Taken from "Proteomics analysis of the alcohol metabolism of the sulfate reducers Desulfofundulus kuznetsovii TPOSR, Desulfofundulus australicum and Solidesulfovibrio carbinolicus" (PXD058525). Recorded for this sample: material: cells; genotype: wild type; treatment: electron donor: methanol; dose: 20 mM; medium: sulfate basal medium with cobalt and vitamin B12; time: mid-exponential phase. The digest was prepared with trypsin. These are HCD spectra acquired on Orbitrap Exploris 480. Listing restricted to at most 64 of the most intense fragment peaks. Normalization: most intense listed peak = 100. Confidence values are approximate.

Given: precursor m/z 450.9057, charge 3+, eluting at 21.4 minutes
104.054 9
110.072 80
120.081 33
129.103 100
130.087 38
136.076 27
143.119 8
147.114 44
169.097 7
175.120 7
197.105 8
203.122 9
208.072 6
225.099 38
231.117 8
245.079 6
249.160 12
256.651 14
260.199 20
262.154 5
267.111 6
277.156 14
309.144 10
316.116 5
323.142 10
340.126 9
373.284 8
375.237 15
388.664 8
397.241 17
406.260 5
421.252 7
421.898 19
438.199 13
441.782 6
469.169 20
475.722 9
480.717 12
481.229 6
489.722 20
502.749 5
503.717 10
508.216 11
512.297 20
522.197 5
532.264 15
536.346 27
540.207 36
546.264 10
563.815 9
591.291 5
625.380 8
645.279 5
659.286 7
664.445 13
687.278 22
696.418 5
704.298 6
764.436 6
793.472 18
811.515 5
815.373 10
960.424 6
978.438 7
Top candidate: SHDEAFKYIIK (0.90)
PTMs: none
Elemental formula: C63H95N15O18
Theoretical neutral mass: 1349.6980 Da
Protein match: Enolase (eno, A0A4P6HMR9)
Fragment assignments:
104.054 9 unknown
110.072 80 immonium H
120.081 33 immonium F
129.103 100 y1-H2O
130.087 38 y1-NH3
136.076 27 immonium Y
143.119 8 unknown
147.114 44 y1
169.097 7 unknown
175.120 7 unknown
197.105 8 a2
203.122 9 unknown
208.072 6 unknown
225.099 38 b2
231.117 8 unknown
245.079 6 int. DE
249.160 12 int. YI-CO
256.651 14 unknown
260.199 20 y2
262.154 5 unknown
267.111 6 unknown
277.156 14 int. YI
309.144 10 unknown
316.116 5 int. DEA
323.142 10 unknown
340.126 9 b3
373.284 8 y3
375.237 15 unknown
388.664 8 unknown
397.241 17 unknown
406.260 5 y6 2+
421.252 7 unknown
421.898 19 y10 3+
438.199 13 unknown
441.782 6 y7 2+
469.169 20 b4
475.722 9 unknown
480.717 12 b8-H2O 2+
481.229 6 unknown
489.722 20 b8 2+
502.749 5 unknown
503.717 10 unknown
508.216 11 unknown
512.297 20 unknown
522.197 5 b5-H2O
532.264 15 unknown
536.346 27 y4
540.207 36 b5
546.264 10 b9 2+
563.815 9 y9 2+
591.291 5 unknown
625.380 8 unknown
645.279 5 unknown
659.286 7 a6
664.445 13 y5
687.278 22 b6
696.418 5 unknown
704.298 6 unknown
764.436 6 unknown
793.472 18 unknown
811.515 5 y6
815.373 10 b7
960.424 6 b8-H2O
978.438 7 b8
Likely co-fragmented peptide: HEGPSHMVMPAIHLSR [z=4] - y1 175.12, y2 262.15, b2 267.11, y3 375.24, b5 508.22, y4 512.30, y5 625.38, b6 645.28, y6 696.42, y7 793.47